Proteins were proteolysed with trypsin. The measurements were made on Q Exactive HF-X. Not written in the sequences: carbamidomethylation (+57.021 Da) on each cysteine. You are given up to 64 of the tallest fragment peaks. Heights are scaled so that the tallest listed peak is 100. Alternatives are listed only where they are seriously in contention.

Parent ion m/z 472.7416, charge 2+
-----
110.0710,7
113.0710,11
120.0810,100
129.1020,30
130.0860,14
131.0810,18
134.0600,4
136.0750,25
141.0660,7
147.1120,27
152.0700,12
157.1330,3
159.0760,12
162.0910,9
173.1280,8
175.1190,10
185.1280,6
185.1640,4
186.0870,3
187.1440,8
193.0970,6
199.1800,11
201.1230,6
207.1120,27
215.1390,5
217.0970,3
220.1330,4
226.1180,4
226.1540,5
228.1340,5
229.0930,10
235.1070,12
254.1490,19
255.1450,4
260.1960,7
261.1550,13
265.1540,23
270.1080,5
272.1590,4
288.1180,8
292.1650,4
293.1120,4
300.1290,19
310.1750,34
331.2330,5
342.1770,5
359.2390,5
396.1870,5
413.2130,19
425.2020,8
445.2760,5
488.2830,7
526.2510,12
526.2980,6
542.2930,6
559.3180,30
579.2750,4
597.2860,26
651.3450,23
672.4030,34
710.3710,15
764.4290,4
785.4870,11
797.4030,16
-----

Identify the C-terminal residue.
Lysine, symbol K.

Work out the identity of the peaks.
y1 +K at 147.1120 | y2 +Y at 310.1750 | y3 +D at 425.2020 | y4 +T at 526.2510 | y5 +A at 597.2860 | y6 +I at 710.3710 | y7 +S at 797.4030 | b2 +FS at 235.1070 | y1-H2O at 129.1020 | y1-NH3 at 130.0860 | y2-H2O at 292.1650 | y5-H2O at 579.2750 | b2-H2O at 217.0970 | a2 at 207.1120 | int IA-CO at 157.1330 | int SI-CO at 173.1280 | int IA at 185.1280 | int SI at 201.1230 | int SIA-H2O at 254.1490 | int ATD-H2O at 270.1080 | int SIA at 272.1590 | int ATD at 288.1180 | immonium F at 120.0810 | immonium Y at 136.0750

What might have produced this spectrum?
FSIATDYK
Assignment confidence: 99%

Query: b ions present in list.
b2.

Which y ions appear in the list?
y1, y2, y3, y4, y5, y6 and y7.